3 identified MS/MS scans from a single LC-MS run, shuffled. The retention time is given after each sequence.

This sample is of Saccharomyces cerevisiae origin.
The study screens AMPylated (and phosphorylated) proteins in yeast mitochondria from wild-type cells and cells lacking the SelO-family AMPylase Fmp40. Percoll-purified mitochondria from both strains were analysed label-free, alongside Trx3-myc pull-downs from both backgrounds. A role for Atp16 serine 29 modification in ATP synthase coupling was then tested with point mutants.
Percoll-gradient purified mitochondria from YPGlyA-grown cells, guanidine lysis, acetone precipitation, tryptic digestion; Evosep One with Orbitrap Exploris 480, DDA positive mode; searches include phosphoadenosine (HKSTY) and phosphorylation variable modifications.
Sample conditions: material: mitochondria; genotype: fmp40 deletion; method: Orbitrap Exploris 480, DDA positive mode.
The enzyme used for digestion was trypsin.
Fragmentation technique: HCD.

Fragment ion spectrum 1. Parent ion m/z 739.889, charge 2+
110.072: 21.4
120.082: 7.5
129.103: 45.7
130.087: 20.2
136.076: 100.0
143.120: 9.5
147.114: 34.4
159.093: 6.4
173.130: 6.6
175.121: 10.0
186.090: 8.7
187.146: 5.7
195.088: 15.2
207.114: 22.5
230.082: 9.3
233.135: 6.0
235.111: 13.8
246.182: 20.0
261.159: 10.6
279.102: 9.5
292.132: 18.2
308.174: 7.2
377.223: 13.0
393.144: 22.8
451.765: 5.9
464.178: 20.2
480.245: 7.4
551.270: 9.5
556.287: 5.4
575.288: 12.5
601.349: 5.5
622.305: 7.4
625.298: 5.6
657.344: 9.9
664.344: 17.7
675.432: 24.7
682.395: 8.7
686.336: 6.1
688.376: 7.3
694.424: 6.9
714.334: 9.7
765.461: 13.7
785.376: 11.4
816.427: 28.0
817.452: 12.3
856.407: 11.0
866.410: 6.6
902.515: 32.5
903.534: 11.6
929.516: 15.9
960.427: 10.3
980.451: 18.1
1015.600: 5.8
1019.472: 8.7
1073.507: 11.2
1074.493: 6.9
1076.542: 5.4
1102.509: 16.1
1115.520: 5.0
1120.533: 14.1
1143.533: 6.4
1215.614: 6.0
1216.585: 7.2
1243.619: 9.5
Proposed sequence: YN(+0.98)NAIHAAYTIVK
Estimated confidence: 95%
Peak assignments:
147.114	y1
246.182	y2
694.424	y6
765.461	y7
902.515	y8
451.765	y8²⁺
1015.600	y9
279.102	b2
393.144	b3
464.178	b4
714.334	b6
785.376	b7
856.407	b8
1019.472	b9
1120.533	b10
129.103	y1-H2O
130.087	y1-NH3
1102.509	b10-H2O
1215.614	b11-H2O
1216.585	b11-NH3
686.336	a6
186.090	internal NA
207.114	internal AY-CO
230.082	internal N(+0.98)N
235.111	internal AY
110.072	imm H
136.076	imm Y
Retention time: 38.5 min

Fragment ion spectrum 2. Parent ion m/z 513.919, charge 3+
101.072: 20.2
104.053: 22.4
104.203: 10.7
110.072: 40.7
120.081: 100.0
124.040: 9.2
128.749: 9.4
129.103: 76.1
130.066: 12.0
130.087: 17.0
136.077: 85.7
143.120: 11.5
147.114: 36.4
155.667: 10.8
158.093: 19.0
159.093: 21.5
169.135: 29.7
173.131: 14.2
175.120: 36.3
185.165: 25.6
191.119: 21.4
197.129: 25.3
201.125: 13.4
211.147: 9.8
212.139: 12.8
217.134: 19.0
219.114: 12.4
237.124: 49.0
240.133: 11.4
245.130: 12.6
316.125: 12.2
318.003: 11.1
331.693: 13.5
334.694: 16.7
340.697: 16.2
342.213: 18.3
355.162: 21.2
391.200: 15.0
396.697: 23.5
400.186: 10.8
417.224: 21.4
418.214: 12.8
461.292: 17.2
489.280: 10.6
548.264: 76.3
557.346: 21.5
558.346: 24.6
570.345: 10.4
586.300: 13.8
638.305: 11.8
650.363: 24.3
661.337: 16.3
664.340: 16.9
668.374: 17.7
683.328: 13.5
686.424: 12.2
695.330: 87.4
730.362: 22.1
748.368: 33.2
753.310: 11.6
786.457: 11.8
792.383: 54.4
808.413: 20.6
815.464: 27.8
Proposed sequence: KGGVFN(+0.98)GSPFMNQR
Estimated confidence: 95%
Peak assignments:
175.120	y1
417.224	y3
548.264	y4
695.330	y5
792.383	y6
396.697	y6²⁺
342.213	b4
489.280	b5
661.337	b7
748.368	b8
683.328	b13²⁺
158.093	y1-NH3
400.186	y3-NH3
586.300	b6-H2O
730.362	b8-H2O
461.292	a5
101.072	imm Q
104.053	imm M
120.081	imm F
Retention time: 40.3 min

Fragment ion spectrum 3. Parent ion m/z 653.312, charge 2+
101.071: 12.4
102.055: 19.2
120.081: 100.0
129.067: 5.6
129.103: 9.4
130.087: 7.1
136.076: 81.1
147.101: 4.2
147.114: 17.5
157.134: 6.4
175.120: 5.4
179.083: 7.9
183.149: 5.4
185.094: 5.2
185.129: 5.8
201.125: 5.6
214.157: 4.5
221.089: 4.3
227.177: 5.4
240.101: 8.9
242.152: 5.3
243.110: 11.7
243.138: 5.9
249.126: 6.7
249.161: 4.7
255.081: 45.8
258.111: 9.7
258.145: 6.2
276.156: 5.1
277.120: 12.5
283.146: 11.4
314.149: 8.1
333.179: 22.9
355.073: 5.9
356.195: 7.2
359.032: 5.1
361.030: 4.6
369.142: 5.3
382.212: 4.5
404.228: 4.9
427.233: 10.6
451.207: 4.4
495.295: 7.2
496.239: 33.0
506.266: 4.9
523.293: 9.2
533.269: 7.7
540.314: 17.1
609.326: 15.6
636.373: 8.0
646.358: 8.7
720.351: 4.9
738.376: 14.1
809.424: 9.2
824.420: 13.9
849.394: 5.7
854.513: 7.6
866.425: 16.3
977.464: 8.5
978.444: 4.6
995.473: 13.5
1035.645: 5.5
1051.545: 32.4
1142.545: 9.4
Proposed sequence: YFEQEIYGEK
Estimated confidence: 90%
Peak assignments:
147.114	y1
276.156	y2
333.179	y3
496.239	y4
609.326	y5
738.376	y6
866.425	y7
995.473	y8
1142.545	y9
129.103	y1-H2O
130.087	y1-NH3
258.145	y2-H2O
720.351	y6-H2O
849.394	y7-NH3
977.464	y8-H2O
978.444	y8-NH3
283.146	a2
240.101	internal EQ-H2O
249.126	internal FE-CO
258.111	internal EQ
277.120	internal FE
101.071	imm Q
102.055	imm E
120.081	imm F
136.076	imm Y
Retention time: 82.6 min